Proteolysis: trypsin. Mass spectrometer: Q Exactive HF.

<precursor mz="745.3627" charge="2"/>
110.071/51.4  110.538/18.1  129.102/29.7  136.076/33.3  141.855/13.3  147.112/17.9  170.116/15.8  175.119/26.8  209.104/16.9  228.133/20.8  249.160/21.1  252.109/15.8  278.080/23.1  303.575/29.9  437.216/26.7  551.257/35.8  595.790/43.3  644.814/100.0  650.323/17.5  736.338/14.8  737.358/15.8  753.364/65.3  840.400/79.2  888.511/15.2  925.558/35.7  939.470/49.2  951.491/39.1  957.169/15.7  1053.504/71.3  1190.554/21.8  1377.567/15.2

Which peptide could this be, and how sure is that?
DLAHNVSPGYNFR
Assignment confidence: confident
Next best: none found

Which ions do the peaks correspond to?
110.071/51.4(Imm-H)  110.538/18.1(?)  129.102/29.7(?)  136.076/33.3(Imm-Y)  141.855/13.3(?)  147.112/17.9(?)  170.116/15.8(?)  175.119/26.8(y1)  209.104/16.9(internal AH)  228.133/20.8(?)  249.160/21.1(?)  252.109/15.8(internal HN)  278.080/23.1(?)  303.575/29.9(?)  437.216/26.7(b4)  551.257/35.8(b5)  595.790/43.3(y10^2+)  644.814/100.0(?)  650.323/17.5(b6)  736.338/14.8(y6-NH3)  737.358/15.8(b7)  753.364/65.3(y6)  840.400/79.2(y7)  888.511/15.2(?)  925.558/35.7(?)  939.470/49.2(y8)  951.491/39.1(?)  957.169/15.7(?)  1053.504/71.3(y9)  1190.554/21.8(y10)  1377.567/15.2(?)

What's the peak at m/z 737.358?
The peak at m/z 737.358 is the ion b7, which here means the first 7 residues (DLAHNVS), charge 1+.

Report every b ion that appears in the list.
b4, b5, b6 and b7.

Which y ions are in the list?
y1, y6, y7, y8, y9 and y10.

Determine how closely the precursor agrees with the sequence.
Calculated m/z: 745.3628; error: -0.1 ppm.